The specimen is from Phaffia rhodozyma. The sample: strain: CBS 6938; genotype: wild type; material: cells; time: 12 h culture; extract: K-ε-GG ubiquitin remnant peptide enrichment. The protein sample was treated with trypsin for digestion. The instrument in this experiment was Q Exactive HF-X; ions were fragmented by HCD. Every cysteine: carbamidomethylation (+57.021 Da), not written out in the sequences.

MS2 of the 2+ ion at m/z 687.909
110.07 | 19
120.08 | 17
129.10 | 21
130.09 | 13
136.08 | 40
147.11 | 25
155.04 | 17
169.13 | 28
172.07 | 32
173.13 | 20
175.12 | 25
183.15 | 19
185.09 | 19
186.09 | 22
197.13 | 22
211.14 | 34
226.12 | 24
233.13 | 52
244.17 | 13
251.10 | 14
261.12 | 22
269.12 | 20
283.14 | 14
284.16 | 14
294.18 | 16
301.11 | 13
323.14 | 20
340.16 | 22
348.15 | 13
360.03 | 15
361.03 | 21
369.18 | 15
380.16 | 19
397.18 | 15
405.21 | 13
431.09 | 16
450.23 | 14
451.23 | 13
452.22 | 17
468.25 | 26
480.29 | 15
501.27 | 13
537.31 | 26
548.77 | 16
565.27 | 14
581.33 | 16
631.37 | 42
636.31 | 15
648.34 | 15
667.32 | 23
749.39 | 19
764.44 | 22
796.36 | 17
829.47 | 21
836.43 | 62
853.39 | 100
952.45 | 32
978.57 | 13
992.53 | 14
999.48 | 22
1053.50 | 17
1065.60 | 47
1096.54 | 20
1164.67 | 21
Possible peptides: {"IPVSTINIGPVHK": "very strong, 99%"}
Modifications: none | Monoisotopic mass: 1373.8031 Da | Share of listed intensity explained: 23% | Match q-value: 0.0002 | From protein: Eukaryotic translation initiation factor 5B (A0A0F7SKR4) | Position in protein: 929-941
Peak identities:
110.07 | 19 = Imm-H
120.08 | 17 = unassigned
129.10 | 21 = y(1)-H2O
130.09 | 13 = y(1)-NH3
136.08 | 40 = unassigned
147.11 | 25 = y(1)
155.04 | 17 = unassigned
169.13 | 28 = unassigned
172.07 | 32 = unassigned
173.13 | 20 = unassigned
175.12 | 25 = unassigned
183.15 | 19 = a(2)
185.09 | 19 = unassigned
186.09 | 22 = unassigned
197.13 | 22 = unassigned
211.14 | 34 = b(2)
226.12 | 24 = unassigned
233.13 | 52 = unassigned
244.17 | 13 = unassigned
251.10 | 14 = unassigned
261.12 | 22 = unassigned
269.12 | 20 = unassigned
283.14 | 14 = unassigned
284.16 | 14 = int PVS
294.18 | 16 = unassigned
301.11 | 13 = unassigned
323.14 | 20 = unassigned
340.16 | 22 = unassigned
348.15 | 13 = unassigned
360.03 | 15 = unassigned
361.03 | 21 = unassigned
369.18 | 15 = unassigned
380.16 | 19 = unassigned
397.18 | 15 = unassigned
405.21 | 13 = unassigned
431.09 | 16 = unassigned
450.23 | 14 = unassigned
451.23 | 13 = unassigned
452.22 | 17 = unassigned
468.25 | 26 = unassigned
480.29 | 15 = y(4)
501.27 | 13 = unassigned
537.31 | 26 = y(5)
548.77 | 16 = unassigned
565.27 | 14 = unassigned
581.33 | 16 = unassigned
631.37 | 42 = y(12)++
636.31 | 15 = unassigned
648.34 | 15 = unassigned
667.32 | 23 = unassigned
749.39 | 19 = unassigned
764.44 | 22 = y(7)
796.36 | 17 = unassigned
829.47 | 21 = unassigned
836.43 | 62 = unassigned
853.39 | 100 = unassigned
952.45 | 32 = unassigned
978.57 | 13 = y(9)
992.53 | 14 = unassigned
999.48 | 22 = unassigned
1053.50 | 17 = unassigned
1065.60 | 47 = y(10)
1096.54 | 20 = unassigned
1164.67 | 21 = y(11)
Probable second peptide in the scan: GNPAGPQNATTTVGENMQFK [z=3] - 172.07 [b(2)] | 269.12 [b(3)] | 294.18 [y(2)] | 340.16 [b(4)] | 397.18 [b(5)] | 667.32 [y(5)] | 796.36 [y(6)] | 853.39 [y(7)] | 952.45 [y(8)] | 1053.50 [y(9)]